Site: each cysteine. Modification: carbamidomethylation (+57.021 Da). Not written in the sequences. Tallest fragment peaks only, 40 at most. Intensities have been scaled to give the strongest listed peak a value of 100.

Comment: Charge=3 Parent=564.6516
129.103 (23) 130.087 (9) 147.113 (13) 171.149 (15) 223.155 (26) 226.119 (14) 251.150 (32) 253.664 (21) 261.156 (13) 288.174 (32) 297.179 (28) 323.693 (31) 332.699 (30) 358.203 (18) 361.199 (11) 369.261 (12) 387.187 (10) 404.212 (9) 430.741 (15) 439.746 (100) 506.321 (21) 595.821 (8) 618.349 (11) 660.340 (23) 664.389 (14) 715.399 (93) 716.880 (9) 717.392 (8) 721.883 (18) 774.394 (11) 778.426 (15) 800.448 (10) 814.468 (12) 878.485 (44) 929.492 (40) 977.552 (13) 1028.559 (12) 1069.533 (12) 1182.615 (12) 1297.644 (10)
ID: RLVHSAVDVPTIQEK [confident, 99%]
Formula: C74H126N22O23; Monoisotopic mass: 1690.9366 Da; Precursor error: -2.2 ppm; Bond coverage: 10 of 14; Source protein: Zinc finger MYND domain-containing protein 11 (ZMYND11, Q15326); Protein positions: 190-204; Protein's organism: Homo sapiens
Marked peaks:
ion	m/z
y1-H2O	129.103
y1-NH3	130.087
y1	147.113
b4++	253.664
b5-H2O++	288.174
b5++	297.179
b6-H2O++	323.693
b6++	332.699
y6++	358.203
b3	369.261
y3-NH3	387.187
y3	404.212
b8-H2O++	430.741
b8++	439.746
b4	506.321
y5	618.349
b6	664.389
y6	715.399
y7	814.468
b8	878.485
y8	929.492
b9	977.552
y9	1028.559

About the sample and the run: Sample: Homo sapiens. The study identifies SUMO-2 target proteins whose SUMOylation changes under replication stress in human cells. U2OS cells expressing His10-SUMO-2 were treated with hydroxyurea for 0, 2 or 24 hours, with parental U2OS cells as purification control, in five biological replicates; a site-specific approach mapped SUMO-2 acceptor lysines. Sample conditions: strain: U2OS; treatment: hydroxyurea; time: 2 h; extract: His10-SUMO-2 conjugate purification (denaturing). The proteins underwent trypsin digestion. Peptides were fragmented with HCD.